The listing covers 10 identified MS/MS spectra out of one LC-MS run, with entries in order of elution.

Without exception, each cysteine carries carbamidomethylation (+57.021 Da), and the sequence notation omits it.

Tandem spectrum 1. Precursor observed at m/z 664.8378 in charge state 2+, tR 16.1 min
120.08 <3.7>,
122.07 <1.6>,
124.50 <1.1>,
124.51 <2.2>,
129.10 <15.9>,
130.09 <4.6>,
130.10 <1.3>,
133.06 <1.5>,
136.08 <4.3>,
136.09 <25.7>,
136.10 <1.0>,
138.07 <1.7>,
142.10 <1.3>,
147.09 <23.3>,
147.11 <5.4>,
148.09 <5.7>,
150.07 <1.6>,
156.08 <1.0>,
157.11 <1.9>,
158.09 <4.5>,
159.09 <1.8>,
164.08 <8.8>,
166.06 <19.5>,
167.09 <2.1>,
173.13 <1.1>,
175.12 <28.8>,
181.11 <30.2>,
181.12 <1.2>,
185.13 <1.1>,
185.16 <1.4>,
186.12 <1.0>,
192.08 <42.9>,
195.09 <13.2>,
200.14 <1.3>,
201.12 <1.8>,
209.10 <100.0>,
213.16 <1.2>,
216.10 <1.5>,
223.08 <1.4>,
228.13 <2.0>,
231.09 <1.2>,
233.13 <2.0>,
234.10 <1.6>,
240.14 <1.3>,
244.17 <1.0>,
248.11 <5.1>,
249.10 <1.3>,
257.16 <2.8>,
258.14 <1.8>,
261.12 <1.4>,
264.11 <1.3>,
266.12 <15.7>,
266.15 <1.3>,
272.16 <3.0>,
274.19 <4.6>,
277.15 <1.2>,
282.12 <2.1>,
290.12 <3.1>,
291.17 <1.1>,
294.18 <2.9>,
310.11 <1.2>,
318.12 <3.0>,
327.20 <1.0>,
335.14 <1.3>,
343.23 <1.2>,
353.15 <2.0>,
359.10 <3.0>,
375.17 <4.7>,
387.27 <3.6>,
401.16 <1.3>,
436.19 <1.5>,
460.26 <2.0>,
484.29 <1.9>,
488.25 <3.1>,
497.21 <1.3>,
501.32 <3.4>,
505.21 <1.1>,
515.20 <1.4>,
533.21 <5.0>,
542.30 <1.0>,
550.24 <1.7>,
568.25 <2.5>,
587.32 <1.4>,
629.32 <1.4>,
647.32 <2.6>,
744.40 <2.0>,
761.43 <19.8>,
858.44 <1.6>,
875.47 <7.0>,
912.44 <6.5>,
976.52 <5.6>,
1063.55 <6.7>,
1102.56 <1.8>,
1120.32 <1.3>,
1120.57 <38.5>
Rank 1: AHGSTNPYNIVR - 99%
Mods: none
Chemical formula: C57H89N19O18
Error: -1.7 ppm
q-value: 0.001
Order taken from the database: P7-Y8
Ions assigned: 136.08 immonium Y; 157.11 y1-H2O; 158.09 y1-NH3; 167.09 internal-HG-CO; 175.12 y1; 181.11 a2; 185.16 internal-IV-CO; 195.09 internal-HG; 200.14 internal-NI-CO; 209.10 b2; 213.16 internal-IV; 216.10 internal-TN; 228.13 internal-NI; 233.13 internal-PY-CO; 248.11 b3-H2O; 257.16 y2-NH3; 261.12 internal-PY; 264.11 internal-HGS-H2O; 266.12 b3; 274.19 y2; 282.12 internal-HGS; 327.20 internal-NIV; 335.14 b4-H2O; 353.15 b4; 375.17 internal-NPY; 387.27 y3; 436.19 b5-H2O; 484.29 y4-NH3; 488.25 internal-PYNI; 501.32 y4; 550.24 b6-H2O; 568.25 b6; 587.32 internal-PYNIV; 629.32 y11(2+); 744.40 y6-NH3; 761.43 y6; 858.44 y7-NH3; 875.47 y7; 976.52 y8; 1063.55 y9; 1102.56 y10-H2O; 1120.57 y10

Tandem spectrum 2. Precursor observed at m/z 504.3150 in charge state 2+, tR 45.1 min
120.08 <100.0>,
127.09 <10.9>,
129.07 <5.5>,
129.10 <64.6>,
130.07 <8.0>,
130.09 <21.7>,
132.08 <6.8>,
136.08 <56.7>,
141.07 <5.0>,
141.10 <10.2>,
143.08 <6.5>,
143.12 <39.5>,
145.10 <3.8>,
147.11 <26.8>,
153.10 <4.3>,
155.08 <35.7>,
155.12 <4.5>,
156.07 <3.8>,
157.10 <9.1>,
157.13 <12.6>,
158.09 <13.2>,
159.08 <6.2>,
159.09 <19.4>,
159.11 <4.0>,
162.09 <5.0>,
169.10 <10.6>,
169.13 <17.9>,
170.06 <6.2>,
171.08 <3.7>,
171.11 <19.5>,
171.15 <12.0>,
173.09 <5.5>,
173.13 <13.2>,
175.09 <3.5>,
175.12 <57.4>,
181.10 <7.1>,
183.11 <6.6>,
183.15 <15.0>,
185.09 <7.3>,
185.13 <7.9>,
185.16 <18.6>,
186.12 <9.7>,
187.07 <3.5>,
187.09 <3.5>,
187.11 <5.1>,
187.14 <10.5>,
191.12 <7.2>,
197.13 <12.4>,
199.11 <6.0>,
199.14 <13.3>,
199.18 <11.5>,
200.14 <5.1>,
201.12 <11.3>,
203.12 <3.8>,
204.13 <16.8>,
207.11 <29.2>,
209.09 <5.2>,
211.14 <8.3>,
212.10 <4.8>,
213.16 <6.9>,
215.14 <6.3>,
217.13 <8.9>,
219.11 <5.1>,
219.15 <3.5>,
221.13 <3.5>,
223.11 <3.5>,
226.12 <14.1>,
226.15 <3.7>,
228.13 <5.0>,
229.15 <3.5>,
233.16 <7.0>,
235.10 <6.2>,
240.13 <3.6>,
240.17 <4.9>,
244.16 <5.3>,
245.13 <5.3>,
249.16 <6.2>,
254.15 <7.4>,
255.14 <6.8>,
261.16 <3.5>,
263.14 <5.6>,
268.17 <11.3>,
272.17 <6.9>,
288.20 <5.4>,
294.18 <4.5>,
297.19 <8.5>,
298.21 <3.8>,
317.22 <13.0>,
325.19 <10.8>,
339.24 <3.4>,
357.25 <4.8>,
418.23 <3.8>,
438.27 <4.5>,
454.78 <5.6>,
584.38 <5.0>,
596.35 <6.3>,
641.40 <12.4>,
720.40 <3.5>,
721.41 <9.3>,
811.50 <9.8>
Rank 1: VPGIGPAVLGK - 90%
Mods: none
Chemical formula: C47H82N12O12
Error: -2.1 ppm
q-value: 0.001
Order taken from the database: A7-V8
Ions assigned: 129.10 y1-H2O; 130.09 y1-NH3; 147.11 y1; 169.13 a2; 186.12 y2-H2O; 187.11 y2-NH3; 197.13 b2; 204.13 y2; 226.15 a3; 244.16 y5(2+); 254.15 b3; 317.22 y3; 454.78 y10(2+); 584.38 y6; 641.40 y7; 811.50 y9

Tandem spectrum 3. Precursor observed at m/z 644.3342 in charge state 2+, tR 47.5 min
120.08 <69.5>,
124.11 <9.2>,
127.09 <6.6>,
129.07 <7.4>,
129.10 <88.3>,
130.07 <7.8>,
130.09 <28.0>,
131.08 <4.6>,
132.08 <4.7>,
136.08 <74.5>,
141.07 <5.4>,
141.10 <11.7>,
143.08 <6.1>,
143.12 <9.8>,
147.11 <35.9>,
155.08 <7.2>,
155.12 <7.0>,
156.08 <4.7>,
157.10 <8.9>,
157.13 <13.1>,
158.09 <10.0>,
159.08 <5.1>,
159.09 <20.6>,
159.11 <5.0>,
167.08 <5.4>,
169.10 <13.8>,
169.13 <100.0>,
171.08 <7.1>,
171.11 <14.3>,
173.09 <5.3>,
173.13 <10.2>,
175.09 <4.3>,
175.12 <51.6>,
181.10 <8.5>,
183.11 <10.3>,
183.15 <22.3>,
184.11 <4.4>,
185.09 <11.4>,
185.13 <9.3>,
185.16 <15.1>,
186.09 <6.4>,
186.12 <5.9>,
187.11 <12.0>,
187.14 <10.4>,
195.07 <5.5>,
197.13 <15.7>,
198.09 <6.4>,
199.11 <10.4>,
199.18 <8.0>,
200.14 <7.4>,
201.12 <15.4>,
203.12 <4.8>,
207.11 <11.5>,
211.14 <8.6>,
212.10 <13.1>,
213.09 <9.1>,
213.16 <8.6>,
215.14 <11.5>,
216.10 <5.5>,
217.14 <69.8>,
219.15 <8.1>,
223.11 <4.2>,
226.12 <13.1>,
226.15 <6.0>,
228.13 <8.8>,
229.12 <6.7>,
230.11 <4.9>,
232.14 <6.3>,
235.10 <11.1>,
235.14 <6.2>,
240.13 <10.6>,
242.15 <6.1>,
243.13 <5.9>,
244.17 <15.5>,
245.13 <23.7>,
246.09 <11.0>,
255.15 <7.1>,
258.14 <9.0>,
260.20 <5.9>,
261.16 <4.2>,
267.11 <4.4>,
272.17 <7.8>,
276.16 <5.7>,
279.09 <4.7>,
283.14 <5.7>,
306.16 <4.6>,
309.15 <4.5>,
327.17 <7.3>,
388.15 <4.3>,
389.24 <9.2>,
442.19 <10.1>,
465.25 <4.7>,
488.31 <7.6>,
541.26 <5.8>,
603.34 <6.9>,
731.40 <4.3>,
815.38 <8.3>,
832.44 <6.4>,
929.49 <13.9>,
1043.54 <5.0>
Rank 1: IMNPTQDVLEK - 99%
Mods: none
Chemical formula: C55H94N14O19S
Error: -0.1 ppm
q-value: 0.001
Order taken from the database: I1-M2
Ions assigned: 129.10 y1-H2O; 130.09 y1-NH3; 147.11 y1; 217.14 a2; 245.13 b2; 258.14 y2-H2O; 276.16 y2; 389.24 y3; 465.25 y8(2+); 488.31 y4; 603.34 y5; 731.40 y6; 832.44 y7; 929.49 y8; 1043.54 y9

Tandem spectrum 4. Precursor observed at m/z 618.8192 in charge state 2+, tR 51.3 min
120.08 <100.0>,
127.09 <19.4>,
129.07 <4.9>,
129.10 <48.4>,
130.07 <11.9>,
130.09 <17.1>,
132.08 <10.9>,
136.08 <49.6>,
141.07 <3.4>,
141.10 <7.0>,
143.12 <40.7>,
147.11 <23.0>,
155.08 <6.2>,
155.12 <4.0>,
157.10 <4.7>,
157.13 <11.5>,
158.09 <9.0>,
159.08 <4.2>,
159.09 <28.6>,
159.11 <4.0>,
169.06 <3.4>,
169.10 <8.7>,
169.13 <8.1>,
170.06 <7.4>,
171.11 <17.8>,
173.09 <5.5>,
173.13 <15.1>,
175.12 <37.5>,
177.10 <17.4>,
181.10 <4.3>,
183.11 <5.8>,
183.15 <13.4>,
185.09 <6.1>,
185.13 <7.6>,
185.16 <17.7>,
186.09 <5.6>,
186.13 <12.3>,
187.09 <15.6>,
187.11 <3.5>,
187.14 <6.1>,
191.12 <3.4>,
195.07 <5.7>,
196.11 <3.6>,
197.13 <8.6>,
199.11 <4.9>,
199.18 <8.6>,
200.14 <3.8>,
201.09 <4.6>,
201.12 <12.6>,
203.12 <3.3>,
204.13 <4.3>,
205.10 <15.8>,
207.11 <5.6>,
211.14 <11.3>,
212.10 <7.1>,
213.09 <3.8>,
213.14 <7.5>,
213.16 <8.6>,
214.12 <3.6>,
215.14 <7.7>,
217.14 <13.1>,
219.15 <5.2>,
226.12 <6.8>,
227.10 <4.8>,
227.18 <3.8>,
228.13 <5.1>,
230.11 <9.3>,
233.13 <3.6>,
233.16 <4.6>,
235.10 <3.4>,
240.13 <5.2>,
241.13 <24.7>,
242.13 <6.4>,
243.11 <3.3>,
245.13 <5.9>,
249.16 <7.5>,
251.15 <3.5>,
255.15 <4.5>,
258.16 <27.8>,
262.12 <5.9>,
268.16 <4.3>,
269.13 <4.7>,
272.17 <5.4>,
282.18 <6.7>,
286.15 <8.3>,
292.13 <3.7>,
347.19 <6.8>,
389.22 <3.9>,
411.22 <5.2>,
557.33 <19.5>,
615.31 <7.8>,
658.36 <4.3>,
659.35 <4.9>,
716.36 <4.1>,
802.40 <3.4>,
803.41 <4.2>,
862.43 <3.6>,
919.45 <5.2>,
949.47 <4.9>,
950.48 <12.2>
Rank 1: AVFGSSMPLAEK - 98%
Mods: none
Chemical formula: C55H89N13O17S
Error: +1.5 ppm
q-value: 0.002
Order taken from the database: A1-V2, S5-M7, P8-L9, A10-E11
Ions assigned: 120.08 immonium F; 129.10 y1-H2O; 130.09 y1-NH3; 143.12 a2; 147.11 y1; 171.11 b2; 282.18 internal-PLA; 292.13 internal-FGS; 347.19 y3; 411.22 internal-PLAE; 557.33 y5; 862.43 y8; 919.45 y9

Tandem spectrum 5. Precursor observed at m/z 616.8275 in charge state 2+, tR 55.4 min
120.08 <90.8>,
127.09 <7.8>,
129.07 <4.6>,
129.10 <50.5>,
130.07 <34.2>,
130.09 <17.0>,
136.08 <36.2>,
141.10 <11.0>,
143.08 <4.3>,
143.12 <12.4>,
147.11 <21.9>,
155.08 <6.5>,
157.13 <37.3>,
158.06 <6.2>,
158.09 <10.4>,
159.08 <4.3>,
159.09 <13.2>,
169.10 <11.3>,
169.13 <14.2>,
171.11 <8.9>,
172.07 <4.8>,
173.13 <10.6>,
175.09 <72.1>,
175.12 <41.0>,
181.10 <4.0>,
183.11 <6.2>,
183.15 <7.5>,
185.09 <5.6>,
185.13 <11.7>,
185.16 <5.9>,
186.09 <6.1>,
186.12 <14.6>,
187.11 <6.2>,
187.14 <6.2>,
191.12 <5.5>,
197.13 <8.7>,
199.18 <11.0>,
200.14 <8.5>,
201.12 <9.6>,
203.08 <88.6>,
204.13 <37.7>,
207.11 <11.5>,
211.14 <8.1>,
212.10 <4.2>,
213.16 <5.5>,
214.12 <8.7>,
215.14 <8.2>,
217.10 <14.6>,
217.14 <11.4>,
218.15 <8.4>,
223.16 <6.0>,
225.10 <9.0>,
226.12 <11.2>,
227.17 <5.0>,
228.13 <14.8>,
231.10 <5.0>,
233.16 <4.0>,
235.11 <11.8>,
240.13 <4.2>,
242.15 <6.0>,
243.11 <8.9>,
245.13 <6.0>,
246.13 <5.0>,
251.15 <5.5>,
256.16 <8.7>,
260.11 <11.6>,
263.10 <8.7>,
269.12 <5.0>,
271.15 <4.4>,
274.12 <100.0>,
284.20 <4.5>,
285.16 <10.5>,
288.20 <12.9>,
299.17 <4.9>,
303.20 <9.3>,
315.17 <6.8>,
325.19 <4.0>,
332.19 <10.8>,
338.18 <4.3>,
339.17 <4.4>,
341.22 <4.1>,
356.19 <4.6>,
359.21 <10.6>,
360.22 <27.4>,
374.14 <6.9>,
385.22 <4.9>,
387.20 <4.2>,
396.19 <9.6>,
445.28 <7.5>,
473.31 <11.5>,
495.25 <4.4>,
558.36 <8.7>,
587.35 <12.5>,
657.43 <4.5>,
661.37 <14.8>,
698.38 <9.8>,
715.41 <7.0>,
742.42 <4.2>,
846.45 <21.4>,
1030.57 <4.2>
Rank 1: MAAIMQNLGVGK - 99%
Mods: none
Chemical formula: C52H93N15O15S2
Error: -1.0 ppm
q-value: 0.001
Order taken from the database: M1-A2
Ions assigned: 129.10 y1-H2O; 130.09 y1-NH3; 147.11 y1; 175.09 a2; 186.12 y2-H2O; 187.11 y2-NH3; 203.08 b2; 204.13 y2; 214.12 internal-GVG; 246.13 a3; 256.16 internal-AAI; 274.12 b3; 285.16 internal-NLG; 303.20 y3; 356.19 internal-QNL; 359.21 a4; 360.22 y4; 387.20 b4; 473.31 y5; 587.35 y6; 698.38 y7-NH3; 715.41 y7; 846.45 y8; 1030.57 y10

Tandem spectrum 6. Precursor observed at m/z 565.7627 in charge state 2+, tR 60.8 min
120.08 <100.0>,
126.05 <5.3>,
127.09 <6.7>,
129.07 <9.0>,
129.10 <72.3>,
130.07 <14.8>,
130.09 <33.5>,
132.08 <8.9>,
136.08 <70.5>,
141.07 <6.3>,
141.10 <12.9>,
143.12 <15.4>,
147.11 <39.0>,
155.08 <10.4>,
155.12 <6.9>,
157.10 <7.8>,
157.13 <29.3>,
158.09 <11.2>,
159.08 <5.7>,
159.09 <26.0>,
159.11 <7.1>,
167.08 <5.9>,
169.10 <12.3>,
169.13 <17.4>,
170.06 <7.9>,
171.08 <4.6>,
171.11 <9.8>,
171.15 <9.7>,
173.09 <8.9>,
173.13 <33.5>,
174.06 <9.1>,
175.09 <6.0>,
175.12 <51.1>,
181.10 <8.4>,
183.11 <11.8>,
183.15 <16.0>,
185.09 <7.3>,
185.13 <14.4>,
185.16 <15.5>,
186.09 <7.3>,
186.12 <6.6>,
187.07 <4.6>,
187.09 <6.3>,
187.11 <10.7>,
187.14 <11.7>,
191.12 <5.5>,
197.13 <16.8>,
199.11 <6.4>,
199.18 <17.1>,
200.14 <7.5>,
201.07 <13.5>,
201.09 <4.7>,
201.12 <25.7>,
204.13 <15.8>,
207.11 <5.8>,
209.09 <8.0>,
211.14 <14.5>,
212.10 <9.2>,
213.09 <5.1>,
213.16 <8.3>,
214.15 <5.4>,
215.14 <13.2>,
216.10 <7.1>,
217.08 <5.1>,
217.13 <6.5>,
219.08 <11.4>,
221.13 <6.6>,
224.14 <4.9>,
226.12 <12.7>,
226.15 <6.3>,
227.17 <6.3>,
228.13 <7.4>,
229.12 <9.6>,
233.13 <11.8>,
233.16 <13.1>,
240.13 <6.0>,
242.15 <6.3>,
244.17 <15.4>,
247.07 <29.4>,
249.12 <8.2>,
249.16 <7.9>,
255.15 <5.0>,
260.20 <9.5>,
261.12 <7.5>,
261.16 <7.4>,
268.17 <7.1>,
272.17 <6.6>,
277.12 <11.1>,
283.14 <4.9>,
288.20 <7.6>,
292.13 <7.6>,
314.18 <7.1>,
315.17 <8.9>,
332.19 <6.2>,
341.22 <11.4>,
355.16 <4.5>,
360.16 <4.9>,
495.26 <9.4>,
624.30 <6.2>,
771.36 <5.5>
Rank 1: MDLFEYQGK - 99%
Mods: none
Chemical formula: C51H75N11O16S
Error: -0.5 ppm
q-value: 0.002
Order taken from the database: M1-D2
Ions assigned: 120.08 immonium F; 129.10 y1-H2O; 130.09 y1-NH3; 136.08 immonium Y; 147.11 y1; 186.12 y2-H2O; 187.11 y2-NH3; 204.13 y2; 219.08 a2; 247.07 b2; 314.18 y3-H2O; 315.17 y3-NH3; 332.19 y3; 360.16 b3; 495.26 y4; 624.30 y5; 771.36 y6

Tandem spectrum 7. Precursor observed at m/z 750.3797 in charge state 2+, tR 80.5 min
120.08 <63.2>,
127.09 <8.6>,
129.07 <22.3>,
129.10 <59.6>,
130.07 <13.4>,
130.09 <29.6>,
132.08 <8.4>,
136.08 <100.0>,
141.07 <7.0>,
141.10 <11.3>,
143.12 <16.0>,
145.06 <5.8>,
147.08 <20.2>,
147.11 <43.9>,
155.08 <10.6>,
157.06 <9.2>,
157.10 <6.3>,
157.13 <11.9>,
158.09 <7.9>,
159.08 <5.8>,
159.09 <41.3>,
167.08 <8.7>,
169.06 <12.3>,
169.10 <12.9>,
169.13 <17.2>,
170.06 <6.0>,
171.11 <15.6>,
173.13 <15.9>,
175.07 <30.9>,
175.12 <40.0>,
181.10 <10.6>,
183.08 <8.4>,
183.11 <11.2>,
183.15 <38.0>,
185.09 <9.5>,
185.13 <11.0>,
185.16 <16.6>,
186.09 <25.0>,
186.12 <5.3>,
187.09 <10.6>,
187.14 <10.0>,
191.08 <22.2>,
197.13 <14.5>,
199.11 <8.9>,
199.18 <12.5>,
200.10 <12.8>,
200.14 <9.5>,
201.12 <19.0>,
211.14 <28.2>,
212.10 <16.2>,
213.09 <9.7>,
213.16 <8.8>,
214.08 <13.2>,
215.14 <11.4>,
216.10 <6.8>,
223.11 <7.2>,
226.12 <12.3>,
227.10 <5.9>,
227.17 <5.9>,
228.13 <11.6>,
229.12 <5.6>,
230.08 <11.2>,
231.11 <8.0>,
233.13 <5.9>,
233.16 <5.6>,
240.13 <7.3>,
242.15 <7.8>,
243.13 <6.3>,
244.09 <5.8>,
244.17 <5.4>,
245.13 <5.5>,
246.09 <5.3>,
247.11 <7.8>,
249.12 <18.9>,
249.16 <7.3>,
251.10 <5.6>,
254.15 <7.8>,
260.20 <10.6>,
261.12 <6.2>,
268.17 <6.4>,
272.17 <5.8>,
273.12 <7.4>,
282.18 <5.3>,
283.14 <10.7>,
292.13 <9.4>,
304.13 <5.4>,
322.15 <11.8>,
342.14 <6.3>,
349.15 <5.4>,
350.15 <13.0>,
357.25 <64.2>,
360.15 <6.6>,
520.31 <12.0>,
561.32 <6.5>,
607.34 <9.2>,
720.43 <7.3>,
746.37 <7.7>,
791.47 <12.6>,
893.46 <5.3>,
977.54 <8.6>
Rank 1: SSGQYWALSYPLK - 99%
Mods: none
Chemical formula: C71H102N16O20
Error: -0.5 ppm
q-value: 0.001
Order taken from the database: G3-Q4
Ions assigned: 129.10 y1-H2O; 130.09 y1-NH3; 136.08 immonium Y; 147.08 a2; 147.11 y1; 157.06 b2-H2O; 159.09 immonium W; 175.07 b2; 214.08 b3-H2O; 260.20 y2; 273.12 internal-SGQ; 342.14 b4-H2O; 349.15 internal-GQY; 357.25 y3; 360.15 b4; 520.31 y4; 607.34 y5; 720.43 y6; 791.47 y7; 977.54 y8

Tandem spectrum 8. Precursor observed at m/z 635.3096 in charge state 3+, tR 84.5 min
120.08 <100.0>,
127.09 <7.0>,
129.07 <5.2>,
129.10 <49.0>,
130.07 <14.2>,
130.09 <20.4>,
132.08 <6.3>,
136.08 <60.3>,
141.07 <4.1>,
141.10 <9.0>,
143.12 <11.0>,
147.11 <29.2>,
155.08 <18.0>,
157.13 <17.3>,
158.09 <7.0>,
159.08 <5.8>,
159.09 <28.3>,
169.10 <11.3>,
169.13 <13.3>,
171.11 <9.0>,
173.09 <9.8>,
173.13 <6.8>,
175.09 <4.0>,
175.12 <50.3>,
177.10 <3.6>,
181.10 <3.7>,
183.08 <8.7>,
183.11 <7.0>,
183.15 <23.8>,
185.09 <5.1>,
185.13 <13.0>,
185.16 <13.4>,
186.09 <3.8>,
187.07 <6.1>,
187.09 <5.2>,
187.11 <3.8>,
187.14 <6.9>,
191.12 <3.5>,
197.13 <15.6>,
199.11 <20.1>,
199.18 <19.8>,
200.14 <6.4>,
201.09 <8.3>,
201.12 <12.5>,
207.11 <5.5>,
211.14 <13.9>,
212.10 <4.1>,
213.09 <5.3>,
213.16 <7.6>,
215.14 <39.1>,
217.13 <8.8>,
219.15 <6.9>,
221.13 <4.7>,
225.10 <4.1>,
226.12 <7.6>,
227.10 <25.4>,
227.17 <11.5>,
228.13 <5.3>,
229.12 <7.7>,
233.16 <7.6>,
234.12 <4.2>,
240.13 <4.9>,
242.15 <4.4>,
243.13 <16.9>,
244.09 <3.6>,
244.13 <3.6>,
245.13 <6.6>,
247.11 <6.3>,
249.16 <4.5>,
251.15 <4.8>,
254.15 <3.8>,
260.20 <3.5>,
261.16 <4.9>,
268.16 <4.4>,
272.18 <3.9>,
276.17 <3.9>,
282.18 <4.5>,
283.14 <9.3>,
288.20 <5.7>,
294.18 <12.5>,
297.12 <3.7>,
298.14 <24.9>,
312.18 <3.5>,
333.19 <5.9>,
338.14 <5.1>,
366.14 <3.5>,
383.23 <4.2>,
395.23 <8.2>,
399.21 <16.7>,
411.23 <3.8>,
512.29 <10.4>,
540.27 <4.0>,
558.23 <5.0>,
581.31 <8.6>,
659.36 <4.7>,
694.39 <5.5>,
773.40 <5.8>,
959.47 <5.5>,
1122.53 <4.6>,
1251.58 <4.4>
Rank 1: IEPEAIEYGENFISHR - 99%
Mods: none
Chemical formula: C85H126N22O28
Error: -2.2 ppm
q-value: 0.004
Order taken from the database: I1-E2, P3-A5, G9-E10
Ions assigned: 120.08 immonium F; 136.08 immonium Y; 158.09 y1-NH3; 175.12 y1; 215.14 a2; 243.13 b2; 298.14 internal-PEA; 312.18 y2; 399.21 y3; 411.23 internal-PEAI; 512.29 y4; 540.27 b5; 659.36 y5; 773.40 y6; 959.47 y8; 1122.53 y9; 1251.58 y10

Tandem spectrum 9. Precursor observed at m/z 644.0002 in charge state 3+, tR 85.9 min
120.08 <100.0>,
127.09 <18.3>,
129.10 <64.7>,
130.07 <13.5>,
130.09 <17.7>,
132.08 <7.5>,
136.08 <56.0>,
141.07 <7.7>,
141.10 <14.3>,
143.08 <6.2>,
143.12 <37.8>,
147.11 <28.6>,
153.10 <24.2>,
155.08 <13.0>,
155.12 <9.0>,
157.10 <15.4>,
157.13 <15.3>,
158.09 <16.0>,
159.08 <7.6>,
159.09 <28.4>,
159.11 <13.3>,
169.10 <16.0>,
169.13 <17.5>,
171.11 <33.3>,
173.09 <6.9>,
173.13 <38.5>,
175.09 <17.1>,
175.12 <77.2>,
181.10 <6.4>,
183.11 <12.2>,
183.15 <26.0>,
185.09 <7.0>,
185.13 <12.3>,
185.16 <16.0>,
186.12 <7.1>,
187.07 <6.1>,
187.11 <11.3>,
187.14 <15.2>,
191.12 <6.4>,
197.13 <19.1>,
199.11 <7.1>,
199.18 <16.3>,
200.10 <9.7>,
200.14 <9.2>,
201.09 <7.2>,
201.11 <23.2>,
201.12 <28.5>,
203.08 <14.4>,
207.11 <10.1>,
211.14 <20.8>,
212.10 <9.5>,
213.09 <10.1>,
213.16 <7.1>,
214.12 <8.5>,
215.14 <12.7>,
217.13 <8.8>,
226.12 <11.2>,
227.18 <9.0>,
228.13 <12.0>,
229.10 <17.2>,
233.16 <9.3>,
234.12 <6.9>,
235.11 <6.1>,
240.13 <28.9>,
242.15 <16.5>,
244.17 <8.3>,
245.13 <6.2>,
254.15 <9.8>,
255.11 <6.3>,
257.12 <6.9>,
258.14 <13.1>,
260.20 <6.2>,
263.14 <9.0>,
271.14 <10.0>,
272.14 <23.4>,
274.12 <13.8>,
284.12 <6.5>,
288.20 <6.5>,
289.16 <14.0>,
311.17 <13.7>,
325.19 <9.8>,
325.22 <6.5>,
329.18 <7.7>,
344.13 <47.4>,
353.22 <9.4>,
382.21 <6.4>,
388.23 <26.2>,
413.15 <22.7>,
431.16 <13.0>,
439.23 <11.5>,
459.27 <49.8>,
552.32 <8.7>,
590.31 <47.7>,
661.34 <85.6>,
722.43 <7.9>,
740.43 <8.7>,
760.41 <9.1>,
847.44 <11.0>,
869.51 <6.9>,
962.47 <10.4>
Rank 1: VAAIQAGLPM(ox)DSVAMAVNR - 98%
Mods: oxidation on M10
Chemical formula: C81H140N24O26S2
Error: -1.3 ppm
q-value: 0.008
Order taken from the database: V1-A2, I4-M10
Ions assigned: 143.12 a2; 153.10 b2-H2O; 158.09 y1-NH3; 171.11 b2; 175.12 y1; 240.13 internal-SVA-H2O; 242.15 b3; 257.12 internal-QAG; 258.14 internal-SVA; 272.14 y2-NH3; 274.12 internal-AMA; 289.16 y2; 388.23 y3; 459.27 y4; 590.31 y5; 661.34 y6; 760.41 y7; 847.44 y8; 962.47 y9

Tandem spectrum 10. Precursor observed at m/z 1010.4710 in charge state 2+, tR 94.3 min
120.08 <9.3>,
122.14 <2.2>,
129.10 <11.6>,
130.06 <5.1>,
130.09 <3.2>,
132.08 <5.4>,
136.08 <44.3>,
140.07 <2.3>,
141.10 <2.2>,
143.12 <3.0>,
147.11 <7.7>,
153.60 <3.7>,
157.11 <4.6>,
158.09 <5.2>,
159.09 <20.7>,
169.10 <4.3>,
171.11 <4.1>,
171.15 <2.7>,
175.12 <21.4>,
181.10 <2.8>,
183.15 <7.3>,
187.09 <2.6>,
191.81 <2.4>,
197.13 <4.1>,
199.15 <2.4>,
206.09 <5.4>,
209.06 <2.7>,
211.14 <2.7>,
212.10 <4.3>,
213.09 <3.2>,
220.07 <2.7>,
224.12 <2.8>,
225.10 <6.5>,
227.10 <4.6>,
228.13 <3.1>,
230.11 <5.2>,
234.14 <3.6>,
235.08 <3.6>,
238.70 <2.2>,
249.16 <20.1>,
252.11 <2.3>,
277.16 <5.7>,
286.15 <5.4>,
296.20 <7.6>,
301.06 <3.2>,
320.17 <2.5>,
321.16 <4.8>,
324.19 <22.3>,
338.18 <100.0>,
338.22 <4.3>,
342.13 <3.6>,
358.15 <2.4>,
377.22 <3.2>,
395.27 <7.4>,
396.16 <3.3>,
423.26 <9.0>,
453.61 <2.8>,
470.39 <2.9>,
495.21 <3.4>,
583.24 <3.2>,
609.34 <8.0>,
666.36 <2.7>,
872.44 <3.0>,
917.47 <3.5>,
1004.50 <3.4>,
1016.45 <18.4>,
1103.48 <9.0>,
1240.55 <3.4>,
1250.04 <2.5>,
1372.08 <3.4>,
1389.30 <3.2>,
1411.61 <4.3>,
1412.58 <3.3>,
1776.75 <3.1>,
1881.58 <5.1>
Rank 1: (pyro)-QLVVWGNHSPTMYADYR - 99%
Mods: cyclisation to pyroglutamate on the N-terminus
Chemical formula: C92H130N24O26S
Error: -1.7 ppm
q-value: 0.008
Order taken from the database: Q1-V3, P10-D15
Ions assigned: 136.08 immonium Y; 157.11 y1-H2O; 158.09 y1-NH3; 159.09 immonium W; 171.15 internal-VV-CO; 175.12 y1; 197.13 a2; 199.15 internal-VV; 224.12 internal-NH-CO; 225.10 internal-HS; 252.11 internal-NH; 286.15 internal-VW; 296.20 a3; 321.16 y2-NH3; 324.19 b3; 338.18 y2; 395.27 a4; 396.16 internal-TMY; 423.26 b4; 495.21 internal-WGNH; 609.34 b5; 666.36 b6; 917.47 b8; 1004.50 b9; 1016.45 y8; 1103.48 y9; 1240.55 y10; 1411.61 y12

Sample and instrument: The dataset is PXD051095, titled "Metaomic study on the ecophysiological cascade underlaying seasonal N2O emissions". Sample details: organism: wastewater treatment plant microbial community; extract: total protein, tryptic peptides. Proteins were subjected to digestion with trypsin. The instrument was Q Exactive Plus, and the fragmentation method was HCD.